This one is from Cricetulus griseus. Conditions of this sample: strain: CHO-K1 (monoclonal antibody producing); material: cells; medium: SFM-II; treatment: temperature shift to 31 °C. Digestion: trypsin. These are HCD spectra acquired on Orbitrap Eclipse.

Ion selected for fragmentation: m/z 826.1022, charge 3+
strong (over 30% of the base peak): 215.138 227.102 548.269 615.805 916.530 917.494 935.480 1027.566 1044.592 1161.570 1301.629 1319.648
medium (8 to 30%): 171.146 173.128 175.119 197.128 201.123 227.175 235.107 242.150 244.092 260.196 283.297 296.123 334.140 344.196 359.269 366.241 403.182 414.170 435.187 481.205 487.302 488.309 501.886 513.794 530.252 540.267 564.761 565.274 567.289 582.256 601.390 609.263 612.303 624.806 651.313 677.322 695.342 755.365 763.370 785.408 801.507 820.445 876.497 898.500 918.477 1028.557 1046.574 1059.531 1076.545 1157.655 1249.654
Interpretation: ELLVHLDDPESAIQDTVLEVLK
Confidence: 90%
Alternatives: none
PTMs: none
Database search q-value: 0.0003
Ion assignments:
1044.59: y9
916.53: y8
935.48: b8
1319.65: b12
1027.57: y9-NH3
227.10: internal PE
1301.63: b12-H2O
615.81: b11-H2O++
1161.57: b10
215.14: a2
513.79: y9-H2O++
601.39: y5
801.51: y7
488.31: y4
242.15: internal IQ
481.21: internal HLDD
201.12: internal TV
260.20: y2
651.31: b12-H2O++
1059.53: b19++
173.13: internal TV-CO
820.45: b7
359.27: y3
624.81: b11++
227.18: internal LL
244.09: internal QD